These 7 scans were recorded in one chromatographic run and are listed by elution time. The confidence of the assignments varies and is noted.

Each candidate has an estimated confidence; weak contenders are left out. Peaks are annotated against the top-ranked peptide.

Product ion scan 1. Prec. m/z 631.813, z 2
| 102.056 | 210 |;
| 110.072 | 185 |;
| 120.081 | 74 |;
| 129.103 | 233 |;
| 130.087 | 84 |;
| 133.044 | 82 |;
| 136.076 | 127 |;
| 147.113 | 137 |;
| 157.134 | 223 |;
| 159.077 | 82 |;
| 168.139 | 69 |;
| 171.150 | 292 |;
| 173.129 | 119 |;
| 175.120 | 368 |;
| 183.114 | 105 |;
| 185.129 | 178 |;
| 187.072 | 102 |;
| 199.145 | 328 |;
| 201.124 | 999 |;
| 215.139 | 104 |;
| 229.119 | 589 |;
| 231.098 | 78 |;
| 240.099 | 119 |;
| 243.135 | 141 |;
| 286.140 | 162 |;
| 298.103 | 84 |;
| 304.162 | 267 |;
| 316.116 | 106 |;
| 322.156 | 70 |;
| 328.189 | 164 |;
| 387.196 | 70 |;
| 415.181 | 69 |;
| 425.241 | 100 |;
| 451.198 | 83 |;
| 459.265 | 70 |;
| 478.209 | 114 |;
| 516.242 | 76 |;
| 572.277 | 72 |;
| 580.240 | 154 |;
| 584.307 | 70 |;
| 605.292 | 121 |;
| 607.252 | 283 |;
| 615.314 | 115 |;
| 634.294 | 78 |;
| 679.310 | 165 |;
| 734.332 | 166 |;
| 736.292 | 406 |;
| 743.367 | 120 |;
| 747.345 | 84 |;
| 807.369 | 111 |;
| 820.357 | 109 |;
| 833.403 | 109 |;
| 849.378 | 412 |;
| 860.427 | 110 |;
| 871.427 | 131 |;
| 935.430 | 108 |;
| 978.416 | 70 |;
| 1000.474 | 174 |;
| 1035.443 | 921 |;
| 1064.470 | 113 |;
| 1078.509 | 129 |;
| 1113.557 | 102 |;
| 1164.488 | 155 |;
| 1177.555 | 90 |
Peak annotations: -
Putative peptide: unassigned

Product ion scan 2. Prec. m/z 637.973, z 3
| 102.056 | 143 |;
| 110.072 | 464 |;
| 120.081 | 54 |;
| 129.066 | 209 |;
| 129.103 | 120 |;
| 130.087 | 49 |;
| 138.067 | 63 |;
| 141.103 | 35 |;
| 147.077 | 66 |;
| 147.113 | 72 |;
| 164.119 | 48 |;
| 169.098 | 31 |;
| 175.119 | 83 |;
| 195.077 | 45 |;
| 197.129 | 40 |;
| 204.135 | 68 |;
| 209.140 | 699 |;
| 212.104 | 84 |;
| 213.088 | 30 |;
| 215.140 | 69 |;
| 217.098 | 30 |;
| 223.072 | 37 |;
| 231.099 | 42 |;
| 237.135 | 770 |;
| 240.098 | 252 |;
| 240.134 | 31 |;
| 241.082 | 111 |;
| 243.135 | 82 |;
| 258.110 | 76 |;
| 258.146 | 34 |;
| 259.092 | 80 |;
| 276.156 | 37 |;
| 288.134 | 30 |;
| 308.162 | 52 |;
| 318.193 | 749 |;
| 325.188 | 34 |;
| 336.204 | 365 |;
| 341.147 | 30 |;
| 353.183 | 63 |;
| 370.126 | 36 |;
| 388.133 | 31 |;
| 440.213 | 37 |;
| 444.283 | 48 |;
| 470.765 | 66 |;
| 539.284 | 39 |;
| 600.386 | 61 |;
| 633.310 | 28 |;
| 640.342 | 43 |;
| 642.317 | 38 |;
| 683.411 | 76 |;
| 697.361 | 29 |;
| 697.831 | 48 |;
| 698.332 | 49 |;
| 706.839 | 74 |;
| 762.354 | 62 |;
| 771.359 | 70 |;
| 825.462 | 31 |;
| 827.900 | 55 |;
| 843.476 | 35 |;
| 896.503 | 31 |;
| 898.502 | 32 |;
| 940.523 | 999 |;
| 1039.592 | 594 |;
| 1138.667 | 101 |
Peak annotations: 102.056 (a1), 110.072 (imm. H), 129.103 (y1-H2O), 130.087 (y1-NH3), 147.113 (y1), 240.098 (b2-H2O), 241.082 (b2-NH3), 258.110 (b2), 258.146 (y2-H2O), 276.156 (y2), 353.183 (b3-H2O), 633.310 (y10-H2O++), 640.342 (y5), 642.317 (y10++), 697.831 (y11-H2O++), 698.332 (y11-H2O++ isotope), 706.839 (y11++), 762.354 (y12-H2O++), 771.359 (y12++), 825.462 (y6), 827.900 (y13++), 896.503 (y7)
Putative peptide: EQLEEEEEAK(+57.02)HNLEK 0.55; EQLEEEEEAKH(+57.02)NLEK 0.20

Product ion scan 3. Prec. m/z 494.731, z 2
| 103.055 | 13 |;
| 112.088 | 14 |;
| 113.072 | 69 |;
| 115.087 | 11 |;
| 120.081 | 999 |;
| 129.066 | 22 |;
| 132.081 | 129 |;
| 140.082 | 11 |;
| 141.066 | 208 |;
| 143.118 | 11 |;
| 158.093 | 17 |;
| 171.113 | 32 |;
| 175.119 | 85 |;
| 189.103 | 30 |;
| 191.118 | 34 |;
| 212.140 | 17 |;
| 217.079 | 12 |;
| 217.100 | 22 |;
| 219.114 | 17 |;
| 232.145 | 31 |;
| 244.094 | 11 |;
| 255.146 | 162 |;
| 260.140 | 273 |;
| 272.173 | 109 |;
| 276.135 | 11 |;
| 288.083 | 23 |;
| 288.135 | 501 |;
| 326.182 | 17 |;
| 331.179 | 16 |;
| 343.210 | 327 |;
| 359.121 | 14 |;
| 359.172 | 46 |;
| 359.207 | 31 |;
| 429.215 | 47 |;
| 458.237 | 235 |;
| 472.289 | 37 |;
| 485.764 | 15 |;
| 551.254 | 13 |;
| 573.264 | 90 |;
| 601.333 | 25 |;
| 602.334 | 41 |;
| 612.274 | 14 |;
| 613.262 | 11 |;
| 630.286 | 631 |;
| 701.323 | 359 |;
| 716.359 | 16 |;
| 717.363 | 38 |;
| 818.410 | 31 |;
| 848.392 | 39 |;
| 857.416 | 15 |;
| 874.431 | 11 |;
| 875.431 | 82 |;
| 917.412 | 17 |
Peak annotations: -
Putative peptide: none found

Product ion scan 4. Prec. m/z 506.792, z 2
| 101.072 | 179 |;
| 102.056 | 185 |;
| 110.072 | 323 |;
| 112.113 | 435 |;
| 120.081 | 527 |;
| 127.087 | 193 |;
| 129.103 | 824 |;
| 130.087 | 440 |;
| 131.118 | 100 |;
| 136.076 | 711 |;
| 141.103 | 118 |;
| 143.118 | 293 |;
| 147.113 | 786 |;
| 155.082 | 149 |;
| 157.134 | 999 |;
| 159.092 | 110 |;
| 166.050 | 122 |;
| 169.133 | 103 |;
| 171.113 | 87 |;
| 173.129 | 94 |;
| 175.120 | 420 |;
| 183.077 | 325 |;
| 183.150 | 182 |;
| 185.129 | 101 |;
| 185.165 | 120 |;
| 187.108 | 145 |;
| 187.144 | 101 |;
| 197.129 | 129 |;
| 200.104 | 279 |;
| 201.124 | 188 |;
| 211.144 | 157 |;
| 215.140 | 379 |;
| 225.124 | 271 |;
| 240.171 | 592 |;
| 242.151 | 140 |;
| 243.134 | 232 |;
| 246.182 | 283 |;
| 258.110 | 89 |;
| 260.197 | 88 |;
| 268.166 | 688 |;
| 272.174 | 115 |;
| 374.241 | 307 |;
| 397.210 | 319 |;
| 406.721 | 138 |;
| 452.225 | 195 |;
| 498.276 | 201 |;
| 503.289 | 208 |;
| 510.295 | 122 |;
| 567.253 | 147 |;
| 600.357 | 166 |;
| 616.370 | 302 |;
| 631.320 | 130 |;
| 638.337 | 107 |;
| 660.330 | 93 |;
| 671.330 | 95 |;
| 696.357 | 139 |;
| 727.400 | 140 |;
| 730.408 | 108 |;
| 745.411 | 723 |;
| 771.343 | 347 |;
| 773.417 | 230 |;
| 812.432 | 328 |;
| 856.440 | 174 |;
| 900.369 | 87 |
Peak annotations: 101.072 (imm. Q), 102.056 (imm. E), 112.113 (a1), 129.103 (y1-H2O), 130.087 (y1-NH3), 147.113 (y1), 240.171 (a2), 246.182 (y2), 258.110 (internal EGA), 268.166 (b2), 374.241 (y4), 397.210 (b3), 498.276 (precursor-NH3++), 503.289 (y5), 510.295 (b4), 616.370 (y6), 696.357 (b6), 727.400 (y7-H2O), 745.411 (y7), 856.440 (y8-NH3)
Putative peptide: (+26.02)-LQELEGAVK 0.90
From protein: Myosin-10 (MYH10, P35580)
Organism: Homo sapiens

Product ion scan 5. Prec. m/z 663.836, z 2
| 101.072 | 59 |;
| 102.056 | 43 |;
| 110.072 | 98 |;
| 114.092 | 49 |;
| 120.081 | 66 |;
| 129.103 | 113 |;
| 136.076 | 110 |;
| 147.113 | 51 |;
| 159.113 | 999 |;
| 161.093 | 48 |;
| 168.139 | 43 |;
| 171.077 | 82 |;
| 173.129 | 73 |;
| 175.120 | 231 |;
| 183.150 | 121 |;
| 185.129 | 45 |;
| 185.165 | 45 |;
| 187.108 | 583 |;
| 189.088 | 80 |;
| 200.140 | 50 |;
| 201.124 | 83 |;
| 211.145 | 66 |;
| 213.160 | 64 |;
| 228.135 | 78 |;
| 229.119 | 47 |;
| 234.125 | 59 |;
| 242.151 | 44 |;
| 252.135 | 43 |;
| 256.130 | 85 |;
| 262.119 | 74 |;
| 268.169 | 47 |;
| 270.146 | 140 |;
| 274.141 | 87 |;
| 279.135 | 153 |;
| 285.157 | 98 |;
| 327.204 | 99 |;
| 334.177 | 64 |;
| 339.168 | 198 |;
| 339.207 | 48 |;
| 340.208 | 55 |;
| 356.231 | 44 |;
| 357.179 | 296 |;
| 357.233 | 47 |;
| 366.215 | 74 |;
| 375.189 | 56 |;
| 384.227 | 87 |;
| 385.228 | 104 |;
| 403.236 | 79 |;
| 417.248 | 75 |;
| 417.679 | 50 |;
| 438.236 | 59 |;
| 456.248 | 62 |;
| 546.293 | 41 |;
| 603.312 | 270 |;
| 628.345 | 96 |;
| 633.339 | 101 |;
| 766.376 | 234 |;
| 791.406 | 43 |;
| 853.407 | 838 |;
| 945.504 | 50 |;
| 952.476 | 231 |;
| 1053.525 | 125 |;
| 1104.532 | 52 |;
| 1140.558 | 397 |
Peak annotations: 102.056 (imm. E), 136.076 (imm. Y), 159.113 (a2), 161.093 (internal ST-CO), 171.077 (internal ST-H2O), 173.129 (internal TV-CO), 175.120 (y1), 187.108 (b2), 189.088 (internal ST), 201.124 (internal TV), 256.130 (b3-H2O), 274.141 (b3), 357.179 (b4-H2O), 375.189 (b4), 417.248 (y3), 456.248 (b5-H2O), 546.293 (y4), 603.312 (y5), 766.376 (y6), 853.407 (y7), 952.476 (y8), 1053.525 (y9), 1140.558 (y10)
Putative peptide: SVSTVSYGELER 0.99
From protein: Isoform 2 of Myosin-14 (MYH14, Q7Z406-2)
Organism: Homo sapiens
Termini: one end was not made by the enzyme

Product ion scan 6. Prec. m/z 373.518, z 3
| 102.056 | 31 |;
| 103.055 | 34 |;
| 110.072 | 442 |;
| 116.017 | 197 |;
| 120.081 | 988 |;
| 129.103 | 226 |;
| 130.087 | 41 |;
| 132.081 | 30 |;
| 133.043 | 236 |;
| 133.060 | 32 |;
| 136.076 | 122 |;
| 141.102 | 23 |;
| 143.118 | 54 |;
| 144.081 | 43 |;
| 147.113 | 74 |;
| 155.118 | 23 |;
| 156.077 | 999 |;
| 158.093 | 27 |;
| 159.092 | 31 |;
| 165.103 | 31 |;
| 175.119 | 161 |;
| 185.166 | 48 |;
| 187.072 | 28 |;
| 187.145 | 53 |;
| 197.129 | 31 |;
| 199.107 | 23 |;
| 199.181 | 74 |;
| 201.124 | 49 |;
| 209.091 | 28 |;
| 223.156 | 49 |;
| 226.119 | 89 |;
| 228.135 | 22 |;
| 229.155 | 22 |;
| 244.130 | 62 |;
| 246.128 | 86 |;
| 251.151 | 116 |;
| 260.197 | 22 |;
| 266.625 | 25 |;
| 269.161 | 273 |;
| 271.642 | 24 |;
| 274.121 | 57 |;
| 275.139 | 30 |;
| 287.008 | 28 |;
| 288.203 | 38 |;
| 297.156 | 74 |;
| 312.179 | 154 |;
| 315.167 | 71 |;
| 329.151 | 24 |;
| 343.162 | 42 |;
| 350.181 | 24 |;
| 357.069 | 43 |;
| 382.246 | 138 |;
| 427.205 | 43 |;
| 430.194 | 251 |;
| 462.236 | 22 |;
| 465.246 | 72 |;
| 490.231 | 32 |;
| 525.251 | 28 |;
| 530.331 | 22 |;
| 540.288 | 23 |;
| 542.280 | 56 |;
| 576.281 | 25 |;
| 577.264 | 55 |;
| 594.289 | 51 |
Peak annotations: 110.072 (imm. H), 120.081 (imm. F), 133.043 (imm. C(cam)), 156.077 (y1), 187.072 (internal AD), 226.119 (b2-H2O), 244.130 (b2), 246.128 (internal C(+57.02)I-CO), 251.151 (y2-H2O), 269.161 (y2), 271.642 (y4++), 274.121 (internal C(+57.02)I), 297.156 (b3-H2O), 315.167 (b3), 382.246 (y3), 430.194 (b4), 462.236 (internal KADF), 542.280 (y4), 577.264 (b5)
Putative peptide: DKADFC(+57.02)IIH 0.99
Termini: one end was not made by the enzyme

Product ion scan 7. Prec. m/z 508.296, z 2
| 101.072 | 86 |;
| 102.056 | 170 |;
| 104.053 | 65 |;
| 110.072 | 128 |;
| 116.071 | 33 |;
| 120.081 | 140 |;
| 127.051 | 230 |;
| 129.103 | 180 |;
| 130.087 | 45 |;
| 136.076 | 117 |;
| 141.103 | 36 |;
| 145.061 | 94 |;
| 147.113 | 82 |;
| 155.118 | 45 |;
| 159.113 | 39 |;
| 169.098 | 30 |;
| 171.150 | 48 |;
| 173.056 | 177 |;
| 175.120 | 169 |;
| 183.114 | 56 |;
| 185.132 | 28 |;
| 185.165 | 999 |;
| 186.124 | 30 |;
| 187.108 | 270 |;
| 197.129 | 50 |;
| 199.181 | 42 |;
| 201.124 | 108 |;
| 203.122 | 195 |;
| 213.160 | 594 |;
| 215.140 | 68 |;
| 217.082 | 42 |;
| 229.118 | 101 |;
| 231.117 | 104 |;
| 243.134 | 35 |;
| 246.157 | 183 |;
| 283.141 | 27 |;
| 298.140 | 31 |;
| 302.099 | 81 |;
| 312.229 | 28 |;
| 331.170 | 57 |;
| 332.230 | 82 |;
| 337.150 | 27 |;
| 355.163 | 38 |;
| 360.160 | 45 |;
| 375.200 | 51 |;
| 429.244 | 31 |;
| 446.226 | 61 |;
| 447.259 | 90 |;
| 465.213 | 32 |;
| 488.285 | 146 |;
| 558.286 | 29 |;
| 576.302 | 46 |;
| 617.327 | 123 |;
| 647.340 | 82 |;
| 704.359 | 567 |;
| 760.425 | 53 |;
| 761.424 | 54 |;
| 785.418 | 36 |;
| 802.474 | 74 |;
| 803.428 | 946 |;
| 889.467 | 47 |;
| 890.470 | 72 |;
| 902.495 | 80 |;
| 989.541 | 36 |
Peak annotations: 102.056 (imm. E), 159.113 (internal VS-CO), 169.098 (internal VS-H2O), 175.120 (y1), 185.165 (a2), 187.108 (internal VS), 213.160 (b2), 215.140 (internal EL-CO), 217.082 (internal SE), 243.134 (internal EL), 246.157 (y2), 312.229 (b3), 375.200 (y3), 488.285 (y4), 617.327 (y5), 704.359 (y6), 785.418 (y7-H2O), 803.428 (y7), 902.495 (y8)
Putative peptide: LVVSELEAR 0.99
From protein: Myosin-14 (MYH14, Q7Z406)
Organism: Homo sapiens
Termini: one end was not made by the enzyme

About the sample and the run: Organism: Homo sapiens. Sample details: strain: SK-MEL-103; material: cells; treatment: bait: FLAG-S-NRAS Q61R; extract: tandem affinity purification (anti-FLAG then S-protein). The digestion used trypsin. Run on Q Exactive, fragmented with HCD.